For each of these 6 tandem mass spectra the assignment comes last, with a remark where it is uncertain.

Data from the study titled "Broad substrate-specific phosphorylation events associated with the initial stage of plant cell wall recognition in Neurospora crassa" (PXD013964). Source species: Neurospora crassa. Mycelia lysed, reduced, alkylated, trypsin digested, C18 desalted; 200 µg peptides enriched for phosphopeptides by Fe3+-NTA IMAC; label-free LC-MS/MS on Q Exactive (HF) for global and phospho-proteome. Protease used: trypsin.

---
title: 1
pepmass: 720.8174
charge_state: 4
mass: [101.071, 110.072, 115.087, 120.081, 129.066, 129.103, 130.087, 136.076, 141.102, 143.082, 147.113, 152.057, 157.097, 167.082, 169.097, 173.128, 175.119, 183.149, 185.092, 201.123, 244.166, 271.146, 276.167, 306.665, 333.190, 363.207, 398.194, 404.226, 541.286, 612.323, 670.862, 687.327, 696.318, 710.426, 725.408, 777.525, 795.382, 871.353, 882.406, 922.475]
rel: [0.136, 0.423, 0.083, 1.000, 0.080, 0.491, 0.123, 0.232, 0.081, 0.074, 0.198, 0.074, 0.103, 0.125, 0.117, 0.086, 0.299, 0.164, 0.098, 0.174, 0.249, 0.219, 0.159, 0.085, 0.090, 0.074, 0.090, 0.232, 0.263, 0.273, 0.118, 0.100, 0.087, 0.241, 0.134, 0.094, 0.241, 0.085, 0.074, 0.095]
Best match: S(ph)RTSTDAADRDGAGGGGQDGGGGALAHAASR with an M+1 precursor (very weak); or SRTS(ph)TDAADRDGAGGGGQDGGGGALAHAASR with an M+1 precursor (very weak); or SRTST(ph)DAADRDGAGGGGQDGGGGALAHAASR with an M+1 precursor (very weak); or SRT(ph)STDAADRDGAGGGGQDGGGGALAHAASR with an M+1 precursor (very weak)
Same sequence; the site is what is uncertain.
Identified fragments (top candidate): 101.071 [Imm-Q] | 110.072 [Imm-H] | 175.119 [y(1)+] | 271.146 [y(5)++] | 306.665 [y(6)++] | 333.190 [y(3)+] | 363.207 [y(7)++] | 404.226 [y(4)+] | 541.286 [y(5)+] | 612.323 [y(6)+] | 725.408 [y(7)+]

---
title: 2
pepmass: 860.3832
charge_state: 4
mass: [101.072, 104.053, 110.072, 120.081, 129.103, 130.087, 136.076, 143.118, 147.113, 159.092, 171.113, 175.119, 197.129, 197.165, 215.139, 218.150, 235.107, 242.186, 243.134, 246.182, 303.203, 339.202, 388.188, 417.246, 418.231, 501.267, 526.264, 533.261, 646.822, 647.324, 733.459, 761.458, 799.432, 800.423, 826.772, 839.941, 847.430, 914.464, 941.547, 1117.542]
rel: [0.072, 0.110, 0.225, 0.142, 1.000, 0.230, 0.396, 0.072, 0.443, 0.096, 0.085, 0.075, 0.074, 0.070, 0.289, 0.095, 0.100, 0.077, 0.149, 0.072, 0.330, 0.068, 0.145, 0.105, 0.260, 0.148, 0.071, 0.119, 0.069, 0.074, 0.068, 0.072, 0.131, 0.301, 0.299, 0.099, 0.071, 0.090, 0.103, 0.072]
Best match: ELYAVATDEDGFPNHDLNDLDTRPAS(ph)PGEAK with an M+1 precursor (weak); or ELYAVAT(ph)DEDGFPNHDLNDLDTRPASPGEAK with an M+1 precursor (very weak)
Same sequence; the site is what is uncertain.
Identified fragments (top candidate): 110.072 [Imm-H] | 120.081 [Imm-F] | 129.103 [y(1)-H2O+] | 130.087 [y(1)-NH3+] | 136.076 [Imm-Y] | 147.113 [y(1)+] | 215.139 [a(2)+] | 218.150 [y(2)+] | 243.134 [b(2)+] | 388.188 [b(3)-H2O+] | 501.267 [y(5)+]

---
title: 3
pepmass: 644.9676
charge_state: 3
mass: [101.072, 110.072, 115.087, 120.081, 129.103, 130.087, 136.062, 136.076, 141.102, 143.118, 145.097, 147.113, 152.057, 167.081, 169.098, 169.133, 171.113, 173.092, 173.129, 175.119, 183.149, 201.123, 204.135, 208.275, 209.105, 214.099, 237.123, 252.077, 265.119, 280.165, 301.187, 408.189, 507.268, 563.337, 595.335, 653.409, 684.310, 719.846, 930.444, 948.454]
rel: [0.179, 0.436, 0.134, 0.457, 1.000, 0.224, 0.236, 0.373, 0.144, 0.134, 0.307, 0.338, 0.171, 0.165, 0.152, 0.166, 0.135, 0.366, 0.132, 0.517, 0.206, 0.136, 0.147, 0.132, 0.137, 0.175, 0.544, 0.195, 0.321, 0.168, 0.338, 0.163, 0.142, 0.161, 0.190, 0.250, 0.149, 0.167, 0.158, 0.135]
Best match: TAVS(ph)LHASHPGSAEFGQR with an M+1 precursor (very weak); or TAVSLHAS(ph)HPGSAEFGQR with an M+1 precursor (very weak); or TAVSLHASHPGS(ph)AEFGQR with an M+1 precursor (very weak)
Same sequence; the site is what is uncertain.
Identified fragments (top candidate): 101.072 [Imm-Q] | 110.072 [Imm-H] | 120.081 [Imm-F] | 145.097 [a(2)+] | 173.092 [b(2)+] | 175.119 [y(1)+] | 507.268 [y(4)+] | 930.444 [y(9)-H2O+] | 948.454 [y(9)+]

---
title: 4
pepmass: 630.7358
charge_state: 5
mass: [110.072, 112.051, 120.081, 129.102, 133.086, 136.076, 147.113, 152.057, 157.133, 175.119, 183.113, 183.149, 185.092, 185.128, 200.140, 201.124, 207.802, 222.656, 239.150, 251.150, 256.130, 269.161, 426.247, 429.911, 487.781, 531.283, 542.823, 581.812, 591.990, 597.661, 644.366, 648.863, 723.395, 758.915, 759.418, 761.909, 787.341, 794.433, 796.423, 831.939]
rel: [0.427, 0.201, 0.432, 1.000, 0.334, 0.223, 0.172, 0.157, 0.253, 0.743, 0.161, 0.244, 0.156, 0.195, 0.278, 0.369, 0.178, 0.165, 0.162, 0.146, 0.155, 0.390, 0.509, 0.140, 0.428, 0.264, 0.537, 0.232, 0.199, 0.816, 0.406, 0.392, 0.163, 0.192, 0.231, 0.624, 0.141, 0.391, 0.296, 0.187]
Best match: RSS(ph)IPPSVLSATTAIAAGTPGVYKPSDLRR with an M+1 precursor (very weak); or RS(ph)SIPPSVLSATTAIAAGTPGVYKPSDLRR with an M+1 precursor (very weak)
Same sequence; the site is what is uncertain.
Identified fragments (top candidate): 136.076 [Imm-Y] | 175.119 [y(1)+] | 222.656 [y(3)++] | 256.130 [int(GTP)] | 426.247 [b(4)-H3PO4+] | 429.911 [y(11)+++] | 644.366 [y(11)++] | 723.395 [y(13)++] | 758.915 [y(14)++] | 759.418 [y(14)++ M+1] | 794.433 [y(15)++]

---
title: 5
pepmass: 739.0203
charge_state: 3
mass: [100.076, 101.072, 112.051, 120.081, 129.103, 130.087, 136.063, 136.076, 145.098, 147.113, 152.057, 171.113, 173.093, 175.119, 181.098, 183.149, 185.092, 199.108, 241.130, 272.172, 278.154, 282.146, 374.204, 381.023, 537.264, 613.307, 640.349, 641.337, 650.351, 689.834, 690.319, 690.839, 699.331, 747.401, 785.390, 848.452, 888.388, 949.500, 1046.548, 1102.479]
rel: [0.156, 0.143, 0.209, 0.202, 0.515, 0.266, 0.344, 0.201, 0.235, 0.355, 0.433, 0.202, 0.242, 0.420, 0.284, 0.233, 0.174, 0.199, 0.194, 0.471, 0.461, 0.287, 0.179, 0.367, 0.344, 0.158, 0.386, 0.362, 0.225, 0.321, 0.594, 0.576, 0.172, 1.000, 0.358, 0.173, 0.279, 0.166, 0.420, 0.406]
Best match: ATNTGRTT(ph)PSTPTTPLSSTSR with an M+1 precursor (weak); or ATNT(ph)GRTTPSTPTTPLSSTSR with an M+1 precursor (very weak); or ATNTGRT(ph)TPSTPTTPLSSTSR with an M+1 precursor (very weak); or ATNTGRTTPST(ph)PTTPLSSTSR with an M+1 precursor (very weak)
Same sequence; the site is what is uncertain.
Identified fragments (top candidate): 145.098 [a(2)+] | 173.093 [b(2)+] | 175.119 [y(1)+] | 374.204 [y(7)++] | 537.264 [y(5)+] | 650.351 [y(6)+] | 747.401 [y(7)+] | 785.390 [b(8)-H3PO4+] | 848.452 [y(8)+] | 949.500 [y(9)+] | 1046.548 [y(10)+]

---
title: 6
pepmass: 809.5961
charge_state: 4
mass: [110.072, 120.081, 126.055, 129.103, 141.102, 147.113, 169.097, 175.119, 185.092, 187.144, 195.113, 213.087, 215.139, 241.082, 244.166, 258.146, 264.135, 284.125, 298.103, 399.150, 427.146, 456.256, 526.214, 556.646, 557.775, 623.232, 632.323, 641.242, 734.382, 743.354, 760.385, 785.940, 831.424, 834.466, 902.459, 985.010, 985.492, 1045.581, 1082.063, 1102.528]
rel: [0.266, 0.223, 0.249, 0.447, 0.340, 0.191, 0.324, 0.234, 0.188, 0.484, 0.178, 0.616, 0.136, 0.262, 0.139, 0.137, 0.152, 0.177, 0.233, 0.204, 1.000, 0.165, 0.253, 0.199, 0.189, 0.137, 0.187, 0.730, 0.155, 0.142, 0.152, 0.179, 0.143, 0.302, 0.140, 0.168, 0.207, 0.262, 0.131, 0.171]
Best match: KDDDDS(ph)ESADEVPVHESLAPDAAQNEIEK with an M+2 precursor (very weak); or KDDDDSES(ph)ADEVPVHESLAPDAAQNEIEK with an M+2 precursor (very weak); or KDDDDSESADEVPVHES(ph)LAPDAAQNEIEK with an M+2 precursor (very weak)
Same sequence; the site is what is uncertain.
Identified fragments (top candidate): 110.072 [Imm-H] | 129.103 [y(1)-H2O+] | 147.113 [y(1)+] | 258.146 [y(2)-H2O+] | 557.775 [y(10)++] | 632.323 [y(5)+] | 743.354 [y(6)-NH3+] | 760.385 [y(6)+] | 831.424 [y(7)+] | 902.459 [y(8)+]